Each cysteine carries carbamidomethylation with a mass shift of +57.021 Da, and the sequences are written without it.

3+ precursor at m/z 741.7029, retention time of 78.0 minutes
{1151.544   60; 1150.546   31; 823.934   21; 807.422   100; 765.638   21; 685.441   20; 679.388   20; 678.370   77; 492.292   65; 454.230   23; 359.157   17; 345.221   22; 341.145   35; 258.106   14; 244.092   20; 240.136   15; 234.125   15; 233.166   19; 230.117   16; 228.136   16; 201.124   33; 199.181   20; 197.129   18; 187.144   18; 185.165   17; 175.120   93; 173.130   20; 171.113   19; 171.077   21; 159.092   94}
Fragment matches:
175.120,y_1
345.221,y_3
492.292,y_4
678.370,y_5
807.422,y_6
1150.546,y_9
359.157,b_3
341.145,b_3-H2O
454.230,b_4-H2O
171.113,internal VA
228.136,internal LN
159.092,W immonium
Hits:
  ETQILNCTLDDIEWFVAR [highly likely]
Molecular formula: C98H151N25O32S; Share of listed intensity explained: 60%; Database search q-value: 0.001; From protein: Epidermal growth factor receptor kinase substrate 8-like protein 2 (Eps8l2, Q99K30); Species: Mus musculus; Measured neutral mass: 2222.087 Da

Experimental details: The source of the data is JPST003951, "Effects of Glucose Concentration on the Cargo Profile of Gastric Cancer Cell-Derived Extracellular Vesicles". Sample source (organism): Mus musculus. Experimental condition: strain: GAN-KP gastric cancer cells; material: extracellular vesicles from conditioned medium. Enzyme: trypsin. Acquired on Q Exactive.